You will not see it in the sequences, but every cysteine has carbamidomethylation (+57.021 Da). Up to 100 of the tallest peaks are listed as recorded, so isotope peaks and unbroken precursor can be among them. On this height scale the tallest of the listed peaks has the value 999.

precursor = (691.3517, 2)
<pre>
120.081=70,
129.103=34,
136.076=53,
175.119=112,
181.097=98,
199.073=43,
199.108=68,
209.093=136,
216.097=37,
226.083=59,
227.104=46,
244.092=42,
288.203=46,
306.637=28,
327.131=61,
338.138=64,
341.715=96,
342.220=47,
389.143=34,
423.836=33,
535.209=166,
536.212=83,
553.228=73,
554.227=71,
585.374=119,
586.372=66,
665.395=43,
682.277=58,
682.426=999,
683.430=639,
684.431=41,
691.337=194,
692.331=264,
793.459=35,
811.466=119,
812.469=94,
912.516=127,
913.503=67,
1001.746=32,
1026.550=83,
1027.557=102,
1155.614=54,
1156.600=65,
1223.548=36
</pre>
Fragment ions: y1 (175.119) | a2 (199.108) | b2-H2O (209.093) | int(NT) (216.097) | int(EN-H2O) (226.083) | b2 (227.104) | int(EN) (244.092) | y2 (288.203) | b3-H2O (338.138) | y6^2 (341.715) | y6^2 M+1 (342.220) | b5-H2O (553.228) | y5 (585.374) | y5 M+1 (586.372) | y6-NH3 (665.395) | b6-H2O (682.277) | y6 (682.426) | y6 M+1 (683.430) | y6 M+2 (684.431) | y7-H2O (793.459) | y7 (811.466) | y7 M+1 (812.469) | y8 (912.516) | y9 (1026.550) | y9 M+1 (1027.557) | y10 (1155.614)
Sequences that fit:
  EPENTEPPTVIR: confident, 99%
PTMs: none; Calculated monoisotopic mass: 1380.6885 Da; Cleavages seen: 8 of 11; Organism: Homo sapiens; Neutral mass: 1380.689 Da

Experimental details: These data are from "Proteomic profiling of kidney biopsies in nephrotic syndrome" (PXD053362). The sample under study is from Homo sapiens. The sample: material: laser-microdissected kidney biopsy tissue (FFPE); clinical group: idiopathic nephrotic syndrome. Cleaved with trypsin. Acquired on Orbitrap Exploris 480 with HCD.